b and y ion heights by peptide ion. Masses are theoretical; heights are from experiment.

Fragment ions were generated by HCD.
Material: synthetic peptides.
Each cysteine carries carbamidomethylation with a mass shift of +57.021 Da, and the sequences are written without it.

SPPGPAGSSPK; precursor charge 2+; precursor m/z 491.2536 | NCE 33
(147.113,1%) y1,(185.092,30%) b2,
(244.166,4%) y2,(282.145,4%) b3,
(322.174,6%) y7 2+,(331.198,2%) y3,
(339.166,2%) b4,(350.685,1%) y8 2+,
(399.211,21%) y9 2+,(418.230,1%) y4,
(447.738,42%) y10 2+,(475.251,3%) y5,
(546.288,2%) y6,(643.341,12%) y7,
(651.310,2%) b8,(700.362,18%) y8,
(738.342,1%) b9,(797.415,100%) y9,
(894.468,1%) y10

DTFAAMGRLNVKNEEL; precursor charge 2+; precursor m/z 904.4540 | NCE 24
(132.102,4%) y1,(217.082,5%) b2,
(364.150,9%) b3,(435.187,13%) b4,
(504.230,15%) y4,(506.225,17%) b5,
(632.325,27%) y5,(637.265,6%) b6,
(652.843,7%) b12 2+,(687.364,9%) y12 2+,
(709.864,31%) b13 2+,(731.393,10%) y6,
(774.385,60%) b14 2+,(796.417,9%) y14 2+,
(838.907,100%) b15 2+,(845.436,11%) y7,
(846.941,34%) y15 2+,(850.388,7%) b8,
(963.472,8%) b9,(1077.515,17%) b10,
(1171.643,13%) y10,(1176.583,31%) b11,
(1302.683,10%) y11,(1304.678,26%) b12,
(1373.721,7%) y12

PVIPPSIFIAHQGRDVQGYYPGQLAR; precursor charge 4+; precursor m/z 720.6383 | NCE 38
(175.119,20%) y1,(197.128,100%) b2,
(246.156,3%) y2,(310.213,9%) b3,
(321.190,6%) y6 2+,(359.240,2%) y3,
(402.722,2%) y7 2+,(407.265,2%) b4,
(487.299,2%) y4,(544.320,8%) y5,
(641.373,34%) y6,(704.434,3%) b7,
(790.402,9%) y14 2+,(804.436,10%) y7,
(825.096,9%) y22 3+,(854.432,10%) y15 2+,
(857.447,23%) y23 3+,(922.961,18%) y16 2+,
(958.480,30%) y17 2+,(967.500,4%) y8,
(1015.022,18%) y18 2+,(1024.521,10%) y9,
(1088.556,20%) y19 2+,(1145.098,6%) y20 2+,
(1152.580,4%) y10,(1188.614,13%) y21 2+,
(1237.140,21%) y22 2+,(1251.648,6%) y11,
(1285.667,3%) y23 2+,(1366.675,3%) y12

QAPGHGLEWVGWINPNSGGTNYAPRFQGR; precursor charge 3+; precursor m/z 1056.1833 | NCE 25
(175.119,16%) y1,(200.103,20%) b2,
(380.714,11%) y6 2+,(811.395,22%) y15 2+,
(868.417,23%) y16 2+,(924.959,19%) y17 2+,
(1017.998,18%) y18 2+,(1046.509,100%) y19 2+,
(1096.043,40%) y20 2+,(1189.083,31%) y21 2+,
(1253.604,19%) y22 2+,(1330.641,12%) b25 2+,
(1338.657,52%) y24 2+,(1431.717,15%) b13

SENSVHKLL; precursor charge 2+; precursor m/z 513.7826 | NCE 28
(132.102,12%) y1,(217.082,87%) b2,
(245.186,29%) y2,(255.674,1%) y4 2+,
(331.125,13%) b3,(348.724,3%) y6 2+,
(373.281,39%) y3,(391.693,18%) b7 2+,
(405.745,62%) y7 2+,(418.157,14%) b4,
(448.235,100%) b8 2+,(470.267,17%) y8 2+,
(510.340,53%) y4,(517.225,5%) b5,
(609.408,16%) y5,(654.284,21%) b6,
(696.440,25%) y6,(782.379,44%) b7,
(810.483,55%) y7,(895.463,10%) b8,
(939.526,1%) y8

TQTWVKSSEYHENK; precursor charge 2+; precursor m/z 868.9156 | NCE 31
(147.113,6%) y1,(230.114,90%) b2,
(261.156,51%) y2,(331.161,70%) b3,
(390.198,23%) y3,(517.241,24%) b4,
(527.257,39%) y4,(610.799,10%) y10 2+,
(616.309,17%) b5,(674.320,18%) b11 2+,
(690.321,35%) y5,(703.839,10%) y11 2+,
(738.841,26%) b12 2+,(754.362,33%) y12 2+,
(795.863,22%) b13 2+,(819.363,11%) y6,
(831.436,13%) b7,(906.395,20%) y7,
(993.427,93%) y8,(1047.510,6%) b9,
(1121.522,100%) y9,(1210.574,8%) b10,
(1220.591,48%) y10,(1347.633,14%) b11,
(1406.670,23%) y11,(1476.675,10%) b12,
(1507.718,29%) y12

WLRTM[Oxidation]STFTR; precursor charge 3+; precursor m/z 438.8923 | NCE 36
(175.119,100%) y1,(276.167,22%) y2,
(423.235,43%) y3,(508.253,4%) y8 2+,
(524.283,42%) y4,(564.795,33%) y9 2+,
(611.315,17%) y5

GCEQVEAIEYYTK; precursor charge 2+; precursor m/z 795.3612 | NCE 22
(147.113,4%) y1,(218.059,28%) b2,
(248.160,13%) y2,(347.102,18%) b3,
(411.224,17%) y3,(475.161,21%) b4,
(558.285,1%) y9 2+,(574.229,28%) b5,
(622.314,3%) y10 2+,(686.835,9%) y11 2+,
(703.330,35%) y5,(766.851,4%) y12 2+,
(774.309,13%) b7,(816.414,25%) y6,
(887.451,43%) y7,(1016.494,100%) y8,
(1115.562,43%) y9,(1179.499,6%) b10,
(1243.620,23%) y10,(1342.562,5%) b11,
(1372.663,21%) y11,(1443.610,2%) b12

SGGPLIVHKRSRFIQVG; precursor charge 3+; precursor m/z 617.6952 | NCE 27
(145.061,23%) b2,(175.108,8%) y2,
(202.082,17%) b3,(299.135,6%) b4,
(412.219,16%) b5,(545.828,6%) y9 2+,
(614.357,29%) y10 2+,(663.891,95%) y11 2+,
(720.433,100%) y12 2+,(776.975,63%) y13 2+,
(825.502,64%) y14 2+,(838.989,15%) b15 2+,
(854.012,57%) y15 2+,(882.523,34%) y16 2+

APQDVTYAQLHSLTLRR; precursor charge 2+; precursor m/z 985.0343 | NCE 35
(169.097,9%) b2,(175.119,50%) y1,
(297.156,4%) b3,(331.220,2%) y2,
(412.183,27%) b4,(444.304,2%) y3,
(498.309,2%) y8 2+,(511.251,12%) b5,
(545.352,2%) y4,(562.338,1%) y9 2+,
(597.857,4%) y10 2+,(612.299,5%) b6,
(658.436,2%) y5,(679.389,7%) y11 2+,
(729.912,11%) y12 2+,(745.468,5%) y6,
(775.362,4%) b7,(779.447,100%) y13 2+,
(836.960,13%) y14 2+,(846.399,3%) b8,
(882.527,8%) y7,(897.979,3%) b16 2+,
(900.989,9%) y15 2+,(949.516,28%) y16 2+,
(974.458,4%) b9,(995.611,5%) y8,
(1087.542,3%) b10,(1123.669,4%) y9,
(1194.707,7%) y10,(1311.633,1%) b12,
(1357.770,4%) y11,(1424.717,2%) b13,
(1458.818,7%) y12,(1557.886,1%) y13,
(1638.849,1%) b15,(1672.913,2%) y14,
(1794.950,5%) b16

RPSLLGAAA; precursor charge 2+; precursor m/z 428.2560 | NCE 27
(161.092,29%) y2,(232.129,1%) y3,
(254.161,1%) b2,(284.184,1%) b5 2+,
(289.151,1%) y4,(312.695,8%) b6 2+,
(348.214,24%) b7 2+,(383.732,6%) b8 2+,
(402.235,1%) y5,(454.277,3%) b4,
(567.361,9%) b5,(624.383,33%) b6,
(695.420,100%) b7,(766.457,26%) b8

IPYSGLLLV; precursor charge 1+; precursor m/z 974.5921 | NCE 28
(211.144,7%) b2,(231.170,1%) y2,
(344.254,1%) y3,(374.207,5%) b3,
(461.239,9%) b4,(518.261,45%) b5,
(601.392,3%) y6,(631.345,100%) b6,
(744.429,92%) b7,(764.455,1%) y7,
(857.513,36%) b8,(861.508,14%) y8